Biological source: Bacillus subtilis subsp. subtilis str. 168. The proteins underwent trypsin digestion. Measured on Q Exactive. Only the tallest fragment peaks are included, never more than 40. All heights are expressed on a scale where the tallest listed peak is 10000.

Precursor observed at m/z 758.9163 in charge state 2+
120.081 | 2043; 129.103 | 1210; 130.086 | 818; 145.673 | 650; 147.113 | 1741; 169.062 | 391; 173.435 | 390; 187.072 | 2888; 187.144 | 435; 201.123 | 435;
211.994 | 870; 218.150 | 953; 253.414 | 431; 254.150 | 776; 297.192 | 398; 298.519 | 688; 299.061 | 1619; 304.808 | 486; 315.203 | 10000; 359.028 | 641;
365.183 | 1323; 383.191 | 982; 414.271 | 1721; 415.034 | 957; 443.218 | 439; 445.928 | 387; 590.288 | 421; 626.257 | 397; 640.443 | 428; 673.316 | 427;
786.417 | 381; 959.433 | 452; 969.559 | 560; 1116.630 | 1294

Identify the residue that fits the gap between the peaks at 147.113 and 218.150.
The interval measures 71.037 and matches alanine (A), residue mass 71.037.

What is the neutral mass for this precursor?
It is 1515.818 Da, since (m/z − 1.00728) × 2 gives that value.

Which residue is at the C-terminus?
Lysine, K.

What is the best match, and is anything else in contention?
#1 EGLTFDDVLLVPAK: firm, 99%

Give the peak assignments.
120.081: imm. F; 129.103: y1-H2O; 130.086: y1-NH3; 147.113: y1; 169.062: b2-H2O; 187.072: b2; 201.123: y2-NH3; 218.150: y2; 297.192: y3-H2O; 315.203: y3; 383.191: b4-H2O; 414.271: y4; 443.218: internal-DDVL; 640.443: y6; 969.559: y9; 1116.630: y10

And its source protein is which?
Inosine-5'-monophosphate dehydrogenase (guaB, P21879), residues 9 to 22.

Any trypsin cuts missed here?
Zero.

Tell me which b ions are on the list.
b2.